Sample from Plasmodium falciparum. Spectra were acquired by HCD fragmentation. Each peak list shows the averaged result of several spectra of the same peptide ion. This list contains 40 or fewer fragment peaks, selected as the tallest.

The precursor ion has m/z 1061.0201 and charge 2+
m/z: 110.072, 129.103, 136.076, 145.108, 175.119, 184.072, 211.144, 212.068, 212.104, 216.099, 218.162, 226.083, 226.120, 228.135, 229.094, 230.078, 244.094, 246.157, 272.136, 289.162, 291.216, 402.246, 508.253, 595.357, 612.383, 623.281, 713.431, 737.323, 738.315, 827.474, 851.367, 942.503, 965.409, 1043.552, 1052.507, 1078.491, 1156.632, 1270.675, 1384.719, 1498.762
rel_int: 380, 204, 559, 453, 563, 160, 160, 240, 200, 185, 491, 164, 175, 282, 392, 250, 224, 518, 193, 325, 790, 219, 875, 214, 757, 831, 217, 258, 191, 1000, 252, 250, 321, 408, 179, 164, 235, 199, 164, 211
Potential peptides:
1) [+144.1021]-TFDDNNNLTDNTPLINR: very high, 99%
Elemental formula: C86[13C]3H141N26[15N]O33
Monoisotopic mass: 2120.0256 Da
Explained intensity: 78%
Bonds covered: 14 of 16
Order taken from the database: F2-D3, P13-L14
Ion assignments: {"145.108": "whole tag", "175.119": "y1", "211.144": "int PL", "216.099": "int NT", "218.162": "a1", "228.135": "int NL", "229.094": "int NN", "230.078": "int DN", "246.157": "b1", "272.136": "y2-NH3", "289.162": "y2", "402.246": "y3", "508.253": "b3", "595.357": "y5-NH3", "612.383": "y5", "623.281": "b4", "713.431": "y6", "737.323": "b5", "738.315": "b5+i", "827.474": "y7", "851.367": "b6", "942.503": "y8", "965.409": "b7", "1043.552": "y9", "1052.507": "precursor-NH3²⁺", "1078.491": "b8", "1156.632": "y10", "1270.675": "y11", "1384.719": "y12", "1498.762": "y13"}